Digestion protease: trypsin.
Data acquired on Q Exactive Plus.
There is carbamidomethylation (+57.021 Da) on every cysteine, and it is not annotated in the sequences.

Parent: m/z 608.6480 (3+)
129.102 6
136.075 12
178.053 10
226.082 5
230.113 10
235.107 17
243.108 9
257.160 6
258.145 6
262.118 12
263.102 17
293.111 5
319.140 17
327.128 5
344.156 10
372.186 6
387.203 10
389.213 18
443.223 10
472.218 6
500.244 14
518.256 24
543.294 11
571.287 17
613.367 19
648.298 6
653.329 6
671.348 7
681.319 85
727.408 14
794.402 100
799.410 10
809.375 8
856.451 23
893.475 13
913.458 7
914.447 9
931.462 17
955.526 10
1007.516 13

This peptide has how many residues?
A total of 16 residues.

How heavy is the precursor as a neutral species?
That works out to 1822.922 Da: (m/z − 1.00728) × 3.

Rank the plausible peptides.
FNGIGVTQNVLYENQK
Confidence: confident, 99%

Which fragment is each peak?
ion	m/z
y6	794.402
y5	681.319
y4	518.256
y3	389.213
b6-NH3	571.287
b3	319.140
b9	931.462
y4-H2O	500.244
y7	893.475
y8	1007.516
immonium Y	136.075
b2	262.118
int. TQ	230.113
int. TQN	344.156
int. VTQN	443.223
b8-H2O	799.410
int. QN	243.108
b9-H2O	913.458
b7-H2O	671.348
y1-H2O	129.102
y2-NH3	258.145
y3-NH3	372.186
y2-H2O	257.160
b5-NH3	472.218
int. YE	293.111